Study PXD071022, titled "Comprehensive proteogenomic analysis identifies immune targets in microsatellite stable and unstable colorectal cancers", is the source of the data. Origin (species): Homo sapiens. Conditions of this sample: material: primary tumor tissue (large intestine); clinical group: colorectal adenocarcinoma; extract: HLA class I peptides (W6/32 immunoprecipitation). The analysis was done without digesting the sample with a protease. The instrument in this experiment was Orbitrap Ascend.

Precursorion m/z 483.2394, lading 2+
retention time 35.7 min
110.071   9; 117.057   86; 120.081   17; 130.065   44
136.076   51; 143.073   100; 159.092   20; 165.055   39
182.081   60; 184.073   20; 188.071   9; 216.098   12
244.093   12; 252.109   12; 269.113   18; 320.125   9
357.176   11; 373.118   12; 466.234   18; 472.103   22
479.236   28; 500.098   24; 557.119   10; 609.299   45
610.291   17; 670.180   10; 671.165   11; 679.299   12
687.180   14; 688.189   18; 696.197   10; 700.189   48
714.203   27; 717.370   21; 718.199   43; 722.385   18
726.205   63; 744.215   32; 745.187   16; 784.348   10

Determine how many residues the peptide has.
The peptide is 8 residues long.

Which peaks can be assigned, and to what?
* 136.076 = imm(Y)
* 182.081 = y1
* 216.098 = a2
* 244.093 = b2
* 269.113 = y2
* 357.176 = b3
* 609.299 = y5
* 722.385 = y6

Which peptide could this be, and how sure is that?
NELPSRSY
Estimated confidence: good

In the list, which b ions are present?
b2 and b3.

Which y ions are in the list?
y1, y2, y5 and y6.

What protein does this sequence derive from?
BAR/IMD domain-containing adapter protein 2-like 2 (BAIAP2L2, Q6UXY1), residues 415 to 422.